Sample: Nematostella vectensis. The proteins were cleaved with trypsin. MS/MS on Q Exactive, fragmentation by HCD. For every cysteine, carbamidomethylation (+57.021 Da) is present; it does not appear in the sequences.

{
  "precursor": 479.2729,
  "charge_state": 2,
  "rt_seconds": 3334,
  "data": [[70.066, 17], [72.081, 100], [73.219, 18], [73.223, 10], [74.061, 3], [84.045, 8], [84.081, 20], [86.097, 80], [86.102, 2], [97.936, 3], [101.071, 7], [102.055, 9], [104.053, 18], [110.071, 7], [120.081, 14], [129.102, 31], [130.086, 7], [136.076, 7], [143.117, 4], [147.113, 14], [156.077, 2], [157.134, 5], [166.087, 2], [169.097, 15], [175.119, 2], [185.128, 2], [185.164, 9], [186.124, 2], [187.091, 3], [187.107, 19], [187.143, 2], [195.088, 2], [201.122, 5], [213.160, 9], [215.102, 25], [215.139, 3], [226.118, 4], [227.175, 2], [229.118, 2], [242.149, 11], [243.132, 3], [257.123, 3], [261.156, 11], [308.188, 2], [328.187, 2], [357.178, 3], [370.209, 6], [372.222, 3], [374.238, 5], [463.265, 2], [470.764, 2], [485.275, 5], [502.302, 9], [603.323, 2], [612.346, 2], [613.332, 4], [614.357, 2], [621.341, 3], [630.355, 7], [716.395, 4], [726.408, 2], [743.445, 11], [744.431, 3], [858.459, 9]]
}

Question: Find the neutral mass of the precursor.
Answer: The value is 956.531 Da, the product of (m/z − 1.00728) and 2.

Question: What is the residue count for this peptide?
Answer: It contains 8 residues.

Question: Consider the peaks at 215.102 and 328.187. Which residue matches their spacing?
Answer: A difference of 113.085 is observed; it matches leucine or isoleucine (L/I), residue mass 113.084.

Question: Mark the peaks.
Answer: 72.08 immonium V, 84.05 immonium Q-NH3, 84.08 immonium K-NH3, 86.10 immonium L/I, 101.07 immonium Q, 129.10 y1-H2O, 130.09 y1-NH3, 147.11 y1, 187.11 a2, 201.12 int(DL-CO), 215.10 b2, 229.12 int(DL), 242.15 int(LQ), 257.12 int(QQ), 261.16 y2, 328.19 b3, 357.18 int(DLQ), 370.21 int(LQQ), 372.22 y6++, 374.24 y3, 470.76 precursor-NH3++, 485.28 y4-NH3, 502.30 y4, 613.33 y5-NH3, 630.36 y5, 726.41 y6-NH3, 743.45 y6, 858.46 y7

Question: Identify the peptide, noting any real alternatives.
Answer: VDLQQLNK, 99%